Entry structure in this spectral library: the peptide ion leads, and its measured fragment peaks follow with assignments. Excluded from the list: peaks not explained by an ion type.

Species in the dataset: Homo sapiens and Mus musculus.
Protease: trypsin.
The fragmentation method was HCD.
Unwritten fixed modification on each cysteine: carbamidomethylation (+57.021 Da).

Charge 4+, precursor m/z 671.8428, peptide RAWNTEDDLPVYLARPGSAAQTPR
136.075 100 imm Y
159.092 27 imm W
169.133 200 internal-PV-CO
175.119 26 y1+
197.128 117 internal-PV
360.192 23 internal-PVY
370.677 28 b6-H2O++
414.227 24 b3+
486.200 27 b8-NH3++
528.268 50 b4+
528.627 153 y15+++
556.302 100 y11++
612.845 139 y12++
629.314 51 b5+
694.375 566 y13++
730.364 29 a6+
743.909 221 y14++
758.352 36 b6+
792.436 999 y15++
843.429 28 y23+++
848.974 36 y16++
884.458 60 y9+
906.499 28 y17++
964.010 45 y18++
971.389 26 b8-NH3+
988.410 599 b8+
1101.495 247 b9+
Reliability: 99%